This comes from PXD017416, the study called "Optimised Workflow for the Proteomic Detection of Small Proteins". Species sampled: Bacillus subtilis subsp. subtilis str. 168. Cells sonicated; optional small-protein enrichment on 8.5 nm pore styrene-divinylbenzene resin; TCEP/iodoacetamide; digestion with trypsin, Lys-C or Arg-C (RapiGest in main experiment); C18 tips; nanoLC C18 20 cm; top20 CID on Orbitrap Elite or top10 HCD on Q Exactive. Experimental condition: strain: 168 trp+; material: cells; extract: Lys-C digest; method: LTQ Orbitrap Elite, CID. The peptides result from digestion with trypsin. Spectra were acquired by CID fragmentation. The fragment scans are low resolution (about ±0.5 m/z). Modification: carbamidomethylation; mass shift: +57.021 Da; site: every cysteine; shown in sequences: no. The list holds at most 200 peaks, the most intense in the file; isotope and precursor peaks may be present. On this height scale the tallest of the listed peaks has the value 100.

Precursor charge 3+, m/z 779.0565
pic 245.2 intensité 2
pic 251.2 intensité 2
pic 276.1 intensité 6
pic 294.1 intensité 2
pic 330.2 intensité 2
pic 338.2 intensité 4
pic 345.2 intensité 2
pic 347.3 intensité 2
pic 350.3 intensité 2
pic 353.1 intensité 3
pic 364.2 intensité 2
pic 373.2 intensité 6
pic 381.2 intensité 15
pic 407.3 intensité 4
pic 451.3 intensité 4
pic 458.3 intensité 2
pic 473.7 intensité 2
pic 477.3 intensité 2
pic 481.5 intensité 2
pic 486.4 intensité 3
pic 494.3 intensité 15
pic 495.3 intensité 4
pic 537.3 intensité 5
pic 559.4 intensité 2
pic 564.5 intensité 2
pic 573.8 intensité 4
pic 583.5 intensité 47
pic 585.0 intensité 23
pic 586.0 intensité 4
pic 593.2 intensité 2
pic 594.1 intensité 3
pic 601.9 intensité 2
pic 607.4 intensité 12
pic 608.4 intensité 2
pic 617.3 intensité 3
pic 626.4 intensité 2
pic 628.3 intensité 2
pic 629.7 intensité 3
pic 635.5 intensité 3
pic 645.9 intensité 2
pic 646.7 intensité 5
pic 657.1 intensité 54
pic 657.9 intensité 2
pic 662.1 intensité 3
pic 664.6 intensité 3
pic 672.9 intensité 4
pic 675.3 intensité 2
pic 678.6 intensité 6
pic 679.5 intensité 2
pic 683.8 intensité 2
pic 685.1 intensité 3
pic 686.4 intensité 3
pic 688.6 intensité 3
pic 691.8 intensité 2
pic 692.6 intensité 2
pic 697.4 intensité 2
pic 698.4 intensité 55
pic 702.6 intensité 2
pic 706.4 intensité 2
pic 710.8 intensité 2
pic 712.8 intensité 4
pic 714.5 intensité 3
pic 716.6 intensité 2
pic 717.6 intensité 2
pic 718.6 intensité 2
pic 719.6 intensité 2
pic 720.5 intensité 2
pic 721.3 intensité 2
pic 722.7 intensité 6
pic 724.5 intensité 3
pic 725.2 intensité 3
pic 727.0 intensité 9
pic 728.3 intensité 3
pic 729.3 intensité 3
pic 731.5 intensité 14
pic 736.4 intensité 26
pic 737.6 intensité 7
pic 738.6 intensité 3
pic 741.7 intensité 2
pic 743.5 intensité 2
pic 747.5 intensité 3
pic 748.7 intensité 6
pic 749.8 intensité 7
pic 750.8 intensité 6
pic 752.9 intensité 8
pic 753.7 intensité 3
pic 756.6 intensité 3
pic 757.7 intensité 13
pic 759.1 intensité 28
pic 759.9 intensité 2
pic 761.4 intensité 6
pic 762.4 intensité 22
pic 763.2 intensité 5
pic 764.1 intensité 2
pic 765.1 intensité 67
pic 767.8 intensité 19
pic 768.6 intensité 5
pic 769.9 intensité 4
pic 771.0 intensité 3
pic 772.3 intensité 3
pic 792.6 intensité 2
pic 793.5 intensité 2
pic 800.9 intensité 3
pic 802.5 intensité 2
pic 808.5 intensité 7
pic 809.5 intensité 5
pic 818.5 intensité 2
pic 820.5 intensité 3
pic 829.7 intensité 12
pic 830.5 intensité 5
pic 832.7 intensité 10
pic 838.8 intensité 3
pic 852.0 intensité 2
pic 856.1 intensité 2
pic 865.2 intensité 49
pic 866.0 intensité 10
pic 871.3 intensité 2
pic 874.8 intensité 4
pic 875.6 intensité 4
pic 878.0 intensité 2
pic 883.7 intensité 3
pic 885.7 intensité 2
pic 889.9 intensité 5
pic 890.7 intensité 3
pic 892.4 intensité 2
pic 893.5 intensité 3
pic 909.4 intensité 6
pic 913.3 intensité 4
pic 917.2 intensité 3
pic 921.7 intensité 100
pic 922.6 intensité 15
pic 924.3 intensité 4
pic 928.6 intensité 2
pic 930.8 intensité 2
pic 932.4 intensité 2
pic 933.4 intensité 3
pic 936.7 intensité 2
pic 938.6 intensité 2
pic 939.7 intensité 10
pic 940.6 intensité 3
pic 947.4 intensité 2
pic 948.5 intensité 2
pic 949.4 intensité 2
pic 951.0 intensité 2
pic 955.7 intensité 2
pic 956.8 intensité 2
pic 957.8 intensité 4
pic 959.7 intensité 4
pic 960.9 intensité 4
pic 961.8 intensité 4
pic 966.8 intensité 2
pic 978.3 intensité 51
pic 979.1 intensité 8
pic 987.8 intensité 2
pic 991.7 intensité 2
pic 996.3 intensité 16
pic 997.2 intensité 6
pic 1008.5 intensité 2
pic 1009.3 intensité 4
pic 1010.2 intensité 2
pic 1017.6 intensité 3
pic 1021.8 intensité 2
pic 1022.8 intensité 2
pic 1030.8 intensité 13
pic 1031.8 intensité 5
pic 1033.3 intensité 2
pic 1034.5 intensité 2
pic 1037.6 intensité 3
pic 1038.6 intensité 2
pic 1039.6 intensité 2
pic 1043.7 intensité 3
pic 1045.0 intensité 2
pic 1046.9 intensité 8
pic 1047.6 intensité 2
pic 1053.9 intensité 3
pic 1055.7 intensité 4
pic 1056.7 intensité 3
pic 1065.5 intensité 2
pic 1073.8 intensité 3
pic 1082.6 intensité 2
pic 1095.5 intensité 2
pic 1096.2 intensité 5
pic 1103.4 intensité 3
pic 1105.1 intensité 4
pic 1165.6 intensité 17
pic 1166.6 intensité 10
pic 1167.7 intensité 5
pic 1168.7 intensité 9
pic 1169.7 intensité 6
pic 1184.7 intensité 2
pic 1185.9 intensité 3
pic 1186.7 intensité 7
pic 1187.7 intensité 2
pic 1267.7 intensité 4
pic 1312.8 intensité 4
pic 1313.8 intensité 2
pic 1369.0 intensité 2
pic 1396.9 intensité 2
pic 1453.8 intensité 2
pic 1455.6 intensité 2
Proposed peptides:
1. (carb)-TVHLIADSATDLPRSYFEEK - 80%
Peaks accounted for: y2 = 276.1 | y9 = 1168.7 | y12 = 1455.6 | y14++ = 829.7 | y15++ = 865.2 | y16++ = 921.7 | y17++ = 978.3 | y18++ = 1046.9 | b3 = 381.2 | b4 = 494.3 | b5 = 607.4 | b7 = 793.5 | b14++ = 767.8 | b18++ = 1030.8 | y18+++ or y5-NH3 = 698.4 | b4 isotope = 495.3 | b5 isotope = 608.4 | y9 isotope = 1169.7